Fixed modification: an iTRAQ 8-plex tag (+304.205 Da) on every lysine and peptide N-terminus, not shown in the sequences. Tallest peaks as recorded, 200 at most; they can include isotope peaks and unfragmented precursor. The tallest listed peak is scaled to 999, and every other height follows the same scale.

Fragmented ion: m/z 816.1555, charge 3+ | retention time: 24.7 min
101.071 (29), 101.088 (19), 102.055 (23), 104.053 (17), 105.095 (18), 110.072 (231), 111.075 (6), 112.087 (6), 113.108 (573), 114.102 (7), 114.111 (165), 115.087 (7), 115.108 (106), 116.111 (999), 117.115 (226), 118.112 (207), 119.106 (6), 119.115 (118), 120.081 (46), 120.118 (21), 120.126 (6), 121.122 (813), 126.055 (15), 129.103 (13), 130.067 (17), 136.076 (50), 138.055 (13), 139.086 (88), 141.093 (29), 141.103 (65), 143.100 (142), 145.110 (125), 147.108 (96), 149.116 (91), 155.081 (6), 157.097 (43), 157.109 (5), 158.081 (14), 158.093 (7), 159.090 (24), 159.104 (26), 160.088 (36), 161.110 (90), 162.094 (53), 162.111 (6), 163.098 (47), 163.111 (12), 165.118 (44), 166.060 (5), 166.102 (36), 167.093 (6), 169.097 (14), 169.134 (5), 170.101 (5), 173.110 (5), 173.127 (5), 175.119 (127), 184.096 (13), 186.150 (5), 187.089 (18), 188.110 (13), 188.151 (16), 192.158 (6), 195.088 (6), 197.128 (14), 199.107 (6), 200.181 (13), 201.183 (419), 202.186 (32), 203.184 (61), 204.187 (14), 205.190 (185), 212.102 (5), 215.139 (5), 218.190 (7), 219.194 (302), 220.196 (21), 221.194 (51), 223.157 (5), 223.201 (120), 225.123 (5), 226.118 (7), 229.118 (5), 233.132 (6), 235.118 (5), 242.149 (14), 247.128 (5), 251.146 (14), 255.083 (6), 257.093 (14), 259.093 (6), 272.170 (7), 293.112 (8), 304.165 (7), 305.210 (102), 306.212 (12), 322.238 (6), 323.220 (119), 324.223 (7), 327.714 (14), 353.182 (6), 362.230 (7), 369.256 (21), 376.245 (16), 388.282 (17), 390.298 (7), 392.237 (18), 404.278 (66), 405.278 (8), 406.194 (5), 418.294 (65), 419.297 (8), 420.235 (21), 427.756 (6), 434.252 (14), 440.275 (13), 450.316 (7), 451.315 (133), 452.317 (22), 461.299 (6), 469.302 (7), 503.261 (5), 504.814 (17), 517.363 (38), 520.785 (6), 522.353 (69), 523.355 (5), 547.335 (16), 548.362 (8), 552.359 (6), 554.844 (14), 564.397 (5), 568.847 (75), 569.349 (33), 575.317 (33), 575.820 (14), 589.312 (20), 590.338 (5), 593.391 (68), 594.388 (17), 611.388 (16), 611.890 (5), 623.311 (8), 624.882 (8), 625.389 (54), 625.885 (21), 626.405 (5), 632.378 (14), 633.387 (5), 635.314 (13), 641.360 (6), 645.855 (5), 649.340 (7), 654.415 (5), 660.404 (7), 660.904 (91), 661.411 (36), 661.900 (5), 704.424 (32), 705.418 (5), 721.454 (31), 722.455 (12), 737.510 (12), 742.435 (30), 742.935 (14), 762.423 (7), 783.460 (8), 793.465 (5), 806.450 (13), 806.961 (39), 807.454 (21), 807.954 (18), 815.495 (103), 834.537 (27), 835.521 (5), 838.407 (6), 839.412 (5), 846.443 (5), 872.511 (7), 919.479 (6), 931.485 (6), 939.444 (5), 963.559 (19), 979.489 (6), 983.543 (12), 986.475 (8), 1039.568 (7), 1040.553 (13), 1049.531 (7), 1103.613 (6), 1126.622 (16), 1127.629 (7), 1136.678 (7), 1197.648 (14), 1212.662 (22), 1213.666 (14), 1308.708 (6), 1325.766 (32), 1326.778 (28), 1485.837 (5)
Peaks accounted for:
- 451.315: y1
- 522.353: y2
- 593.391: y3
- 721.454: y4
- 834.537: y5
- 963.559: y6
- 1126.622: y7
- 737.510: b1
- 369.256: b1²⁺
- 469.302: b3²⁺
- 504.814: b4²⁺
- 1136.678: b5
- 568.847: b5²⁺
- 625.389: b6²⁺
- 660.904: b7²⁺
- 742.435: b8²⁺
- 806.961: b9²⁺
- 704.424: y4-NH3
- 590.338: y8-H2O²⁺
- 101.071: imm(Q)
- 102.055: imm(E)
- 136.076: imm(Y)
- 305.210: intact tag
- 113.108: reporter ion
- 114.102: reporter ion
- 114.111: reporter ion
- 115.108: reporter ion
- 116.111: reporter ion
- 117.115: reporter ion
- 118.112: reporter ion
- 119.106: reporter ion
- 119.115: reporter ion
- 120.118: reporter ion
- 121.122: reporter ion
- 306.212: intact tag isotope
- 452.317: y1 isotope
- 523.355: y2 isotope
- 569.349: b5²⁺ isotope
- 625.885: b6²⁺ isotope
- 661.411: b7²⁺ isotope
- 722.455: y4 isotope
- 742.935: b8²⁺ isotope
- 1127.629: y7 isotope
Best candidate: KAEAQLAYELQAAK
Certainty: high, 99%
PTMs: only the fixed ones
Calculated mass: 2445.4359 Da
Precursor mass error: +3.6 ppm
Explained intensity: 51%
Residues whose order the peaks leave open: A2-E3

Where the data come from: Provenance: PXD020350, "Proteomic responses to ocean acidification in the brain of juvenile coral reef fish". Species of origin: Acanthochromis polyacanthus. Sample details: material: whole brain; time: juvenile, 5 weeks old; extract: protein, tryptic peptides, SCX fractionated; mixed channels: control and elevated CO2 (short-term, long-term, inter-generational) for sensitive and tolerant parental phenotypes. The peptides result from digestion with trypsin. MS/MS acquired on Q Exactive HF.